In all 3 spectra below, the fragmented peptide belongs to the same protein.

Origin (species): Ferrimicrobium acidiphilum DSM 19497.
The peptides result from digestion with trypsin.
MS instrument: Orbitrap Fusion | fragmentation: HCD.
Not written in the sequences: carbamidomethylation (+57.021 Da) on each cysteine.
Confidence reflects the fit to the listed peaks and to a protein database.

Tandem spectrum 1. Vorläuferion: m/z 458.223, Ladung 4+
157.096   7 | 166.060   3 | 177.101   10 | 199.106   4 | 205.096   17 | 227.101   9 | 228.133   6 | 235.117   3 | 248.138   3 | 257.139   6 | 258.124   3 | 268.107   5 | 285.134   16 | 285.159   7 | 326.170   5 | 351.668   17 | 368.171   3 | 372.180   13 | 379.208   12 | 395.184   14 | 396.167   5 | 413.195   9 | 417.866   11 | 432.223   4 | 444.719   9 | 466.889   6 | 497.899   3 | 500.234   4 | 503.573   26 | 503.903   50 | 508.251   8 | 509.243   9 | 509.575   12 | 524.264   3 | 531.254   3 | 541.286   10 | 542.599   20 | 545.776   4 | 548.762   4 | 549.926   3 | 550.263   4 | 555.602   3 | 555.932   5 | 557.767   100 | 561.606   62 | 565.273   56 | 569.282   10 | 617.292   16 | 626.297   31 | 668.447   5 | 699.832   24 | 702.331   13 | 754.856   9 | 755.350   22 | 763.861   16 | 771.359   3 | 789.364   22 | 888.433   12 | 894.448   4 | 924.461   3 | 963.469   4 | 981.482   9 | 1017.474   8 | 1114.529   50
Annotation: 379.208: y3, 508.251: y4, 565.273: y5, 702.331: y6, 351.668: y6^2, 789.364: y7, 395.184: y7^2, 888.433: y8, 444.719: y8^2, 1017.474: y9, 509.243: y9^2, 1114.529: y10, 557.767: y10^2, 372.180: y10^3, 626.297: y11^2, 417.866: y11^3, 699.832: y12^2, 466.889: y12^3, 763.861: y13^2, 509.575: y13^3, 542.599: y14^3, 561.606: y15^3, 205.096: b2, 432.223: b4, 771.359: y7-18, 500.234: y9-18^2, 548.762: y10-18^2, 617.292: y11-18^2, 754.856: y13-18^2, 755.350: y13-17^2, 177.101: a2, 157.096: GV internal, 199.106: PE-28 internal, 227.101: PE internal, 228.133: VQ internal, 235.117: HP internal, 257.139: FH-28 internal, 285.134: FH internal, 326.170: PEV internal, 413.195: QFH internal, 550.263: PEVSH internal
ID: FGVQFHPEVSHGEFGR [0.99]

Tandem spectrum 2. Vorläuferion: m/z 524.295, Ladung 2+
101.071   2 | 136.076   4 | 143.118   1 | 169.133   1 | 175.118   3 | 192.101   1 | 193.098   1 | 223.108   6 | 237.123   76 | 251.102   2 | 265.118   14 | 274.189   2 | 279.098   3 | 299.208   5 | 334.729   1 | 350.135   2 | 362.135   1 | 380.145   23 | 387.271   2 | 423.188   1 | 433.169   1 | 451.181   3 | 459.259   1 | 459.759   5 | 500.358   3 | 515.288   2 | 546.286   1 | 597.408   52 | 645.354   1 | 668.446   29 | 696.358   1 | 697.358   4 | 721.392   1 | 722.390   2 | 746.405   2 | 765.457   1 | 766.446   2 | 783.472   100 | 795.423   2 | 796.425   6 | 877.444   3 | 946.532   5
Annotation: 175.118: y1, 274.189: y2, 387.271: y3, 500.358: y4, 597.408: y5, 299.208: y5^2, 668.446: y6, 334.729: y6^2, 783.472: y7, 946.532: y8, 265.118: b2, 380.145: b3, 451.181: b4, 765.457: y7-18, 766.446: y7-17, 362.135: b3-18, 433.169: b4-18, 237.123: a2, 423.188: a4, 515.288: prec-18^2, 251.102: YD-28 internal, 279.098: YD internal, 350.135: YDA internal, 136.076: immonium Y
ID: TYDAPIIVR [0.99]
Looks chimeric with: AVMTVLEER, 2+, precursor 524.28. Ions: 546.286: y4, 645.354: y5, 746.405: y6, 877.444: y7

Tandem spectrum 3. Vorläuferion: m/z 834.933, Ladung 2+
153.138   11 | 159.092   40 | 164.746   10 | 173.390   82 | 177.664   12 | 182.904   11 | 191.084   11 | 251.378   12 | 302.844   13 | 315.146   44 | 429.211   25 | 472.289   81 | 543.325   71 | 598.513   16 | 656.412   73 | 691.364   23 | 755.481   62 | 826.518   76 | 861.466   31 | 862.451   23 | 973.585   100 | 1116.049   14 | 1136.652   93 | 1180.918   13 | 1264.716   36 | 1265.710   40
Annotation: 472.289: y4, 543.325: y5, 656.412: y6, 755.481: y7, 826.518: y8, 973.585: y9, 1136.652: y10, 1264.716: y11, 191.084: a2, 315.146: WQ internal, 159.092: immonium W, 1265.710: y11+i
ID: SMWQYFAVLAPSLR [0.99]

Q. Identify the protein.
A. GMP synthase [glutamine-hydrolyzing] (guaA, A0A0D8FXT2).

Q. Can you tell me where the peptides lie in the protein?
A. FGVQFHPEVSHGEFGR (168-183), SMWQYFAVLAPSLR (432-445), TYDAPIIVR (455-463).

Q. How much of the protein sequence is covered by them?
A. The peptides cover 39 of the 515 residues, i.e. 8%.